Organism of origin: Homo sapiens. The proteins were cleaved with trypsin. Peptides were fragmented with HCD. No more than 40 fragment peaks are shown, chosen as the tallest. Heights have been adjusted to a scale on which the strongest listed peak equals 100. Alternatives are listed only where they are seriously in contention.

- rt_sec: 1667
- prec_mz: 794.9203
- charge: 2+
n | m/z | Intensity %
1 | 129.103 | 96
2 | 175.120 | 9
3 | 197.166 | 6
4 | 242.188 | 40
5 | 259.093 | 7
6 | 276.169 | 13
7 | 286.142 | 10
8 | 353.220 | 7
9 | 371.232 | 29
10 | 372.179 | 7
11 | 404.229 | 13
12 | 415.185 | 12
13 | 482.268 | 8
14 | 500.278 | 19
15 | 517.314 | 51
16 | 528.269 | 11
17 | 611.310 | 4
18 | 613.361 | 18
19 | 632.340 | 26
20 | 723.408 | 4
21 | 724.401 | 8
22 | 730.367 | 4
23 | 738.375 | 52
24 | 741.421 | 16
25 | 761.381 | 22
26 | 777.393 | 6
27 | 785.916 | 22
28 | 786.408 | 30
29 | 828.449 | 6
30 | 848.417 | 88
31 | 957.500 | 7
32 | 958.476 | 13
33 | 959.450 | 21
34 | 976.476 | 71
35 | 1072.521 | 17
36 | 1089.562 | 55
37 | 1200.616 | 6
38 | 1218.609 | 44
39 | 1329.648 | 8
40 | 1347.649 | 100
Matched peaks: 175.120 = y1; 276.169 = y2; 404.229 = y3; 517.314 = y4; 632.340 = y5; 761.381 = y6; 848.417 = y7; 976.476 = y8; 1089.562 = y9; 1218.609 = y10; 1347.649 = y11; 738.375 = y12 2+; 242.188 = b2; 371.232 = b3; 500.278 = b4; 613.361 = b5; 741.421 = b6; 828.449 = b7; 957.500 = b8; 1072.521 = b9; 959.450 = y8-NH3; 1329.648 = y11-H2O; 353.220 = b3-H2O; 482.268 = b4-H2O; 723.408 = b6-H2O; 785.916 = p-H2O 2+; 786.408 = p-NH3 2+; 259.093 = EE internal; 372.179 = EEL internal
First choice: LKEELQSEDLQTR
Confidence: very strong, 99%
Calculated monoisotopic mass: 1587.8104 Da; Source protein: Radial spoke head 14 homolog (RSPH14, Q9UHP6); Location: 31-43; Species: Homo sapiens; Precursor neutral mass: 1587.826 Da